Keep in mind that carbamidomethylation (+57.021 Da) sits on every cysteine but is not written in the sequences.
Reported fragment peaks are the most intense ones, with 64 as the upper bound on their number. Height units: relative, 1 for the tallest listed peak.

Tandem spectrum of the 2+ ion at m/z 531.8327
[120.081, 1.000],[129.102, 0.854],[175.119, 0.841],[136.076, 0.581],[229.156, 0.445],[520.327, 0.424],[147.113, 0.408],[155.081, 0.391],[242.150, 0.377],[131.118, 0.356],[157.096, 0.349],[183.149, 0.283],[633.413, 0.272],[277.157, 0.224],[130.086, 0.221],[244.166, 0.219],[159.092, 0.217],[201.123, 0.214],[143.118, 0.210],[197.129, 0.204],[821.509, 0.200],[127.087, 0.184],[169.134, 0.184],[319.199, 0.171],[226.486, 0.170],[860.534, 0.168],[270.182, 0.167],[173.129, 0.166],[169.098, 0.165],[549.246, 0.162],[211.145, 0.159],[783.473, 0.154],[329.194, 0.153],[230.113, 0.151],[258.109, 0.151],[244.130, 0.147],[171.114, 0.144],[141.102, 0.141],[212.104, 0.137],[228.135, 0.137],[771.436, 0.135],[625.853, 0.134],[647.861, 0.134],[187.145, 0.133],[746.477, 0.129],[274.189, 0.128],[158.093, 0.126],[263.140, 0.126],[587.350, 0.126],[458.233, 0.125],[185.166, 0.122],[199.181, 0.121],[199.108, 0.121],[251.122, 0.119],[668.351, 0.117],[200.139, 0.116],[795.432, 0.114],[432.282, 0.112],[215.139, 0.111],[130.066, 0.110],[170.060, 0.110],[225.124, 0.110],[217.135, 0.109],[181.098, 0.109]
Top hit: LQIYILTAK
Assignment confidence: 98%
Mods: none | Calculated mass: 1061.6485 Da | Precursor error: +2.2 ppm | Cleavages seen: 4 of 8 | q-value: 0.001
Ion assignments: [(129.102, "y1-H2O"), (130.086, "y1-NH3"), (136.076, "immonium Y"), (147.113, "y1"), (200.139, "y2-H2O"), (201.123, "y2-NH3"), (225.124, "b2-NH3"), (242.150, "b2"), (319.199, "y3"), (432.282, "y4"), (821.509, "y7")]

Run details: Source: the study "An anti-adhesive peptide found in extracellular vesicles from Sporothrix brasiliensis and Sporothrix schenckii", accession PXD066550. The sample was taken from Sporothrix sp. enzyme=trypsin. The peptide ions were fragmented by HCD; the mass spectrometer was Orbitrap Exploris 480.